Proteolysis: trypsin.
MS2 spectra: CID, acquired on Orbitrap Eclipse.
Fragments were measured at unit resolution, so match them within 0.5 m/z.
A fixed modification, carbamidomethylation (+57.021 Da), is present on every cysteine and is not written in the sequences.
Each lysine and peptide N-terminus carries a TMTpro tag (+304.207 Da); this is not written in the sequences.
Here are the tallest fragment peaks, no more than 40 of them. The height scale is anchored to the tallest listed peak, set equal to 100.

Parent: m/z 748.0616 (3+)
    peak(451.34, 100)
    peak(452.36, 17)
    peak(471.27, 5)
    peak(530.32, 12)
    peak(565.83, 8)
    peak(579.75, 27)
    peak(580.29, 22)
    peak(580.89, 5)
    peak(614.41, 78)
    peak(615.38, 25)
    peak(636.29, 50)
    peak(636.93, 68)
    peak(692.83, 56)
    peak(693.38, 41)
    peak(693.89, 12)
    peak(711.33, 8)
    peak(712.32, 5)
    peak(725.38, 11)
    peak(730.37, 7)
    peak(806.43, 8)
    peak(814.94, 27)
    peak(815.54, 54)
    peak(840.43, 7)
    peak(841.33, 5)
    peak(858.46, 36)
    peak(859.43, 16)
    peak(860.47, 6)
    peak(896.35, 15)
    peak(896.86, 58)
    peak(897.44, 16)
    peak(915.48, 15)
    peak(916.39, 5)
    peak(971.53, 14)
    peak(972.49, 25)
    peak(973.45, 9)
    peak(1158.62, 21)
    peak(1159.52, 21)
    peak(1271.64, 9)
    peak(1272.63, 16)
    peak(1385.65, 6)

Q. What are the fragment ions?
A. 451.34 (y1 +K) | 614.41 (y2 +Y) | 858.46 (y4 +DE) | 971.53 (y5 +L) | 711.33 (b4) | 915.48 (b6 +GF) | 972.49 (b7 +G) | 1158.62 (b8 +W) | 579.75 (b8++) | 1271.64 (b9 +L) | 692.83 (b10++ +L) | 814.94 (b12++ +DE) | 896.86 (b13++ +Y) | 725.38 (y3-H2O) | 840.43 (y4-H2O) | 530.32 (b3-H2O) | 897.44 (b6-H2O) | 636.29 (b9++ or y7++) | 452.36 (y1 13C) | 615.38 (y2 13C) | 859.43 (y4 13C) | 916.39 (b6 13C) | 973.45 (b7 13C)

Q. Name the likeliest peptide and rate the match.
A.
  DAGYGFGWLLDEYK: 0.99

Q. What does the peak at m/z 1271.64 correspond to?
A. The peak at m/z 1271.64 is b9: the first 9 residues (DAGYGFGWL), charge 1+.

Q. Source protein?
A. Peptidase S8/S53 domain-containing protein (KY5_5080, A0A291QEW0), residues 740 to 753.

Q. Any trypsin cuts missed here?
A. Missed sites: 0.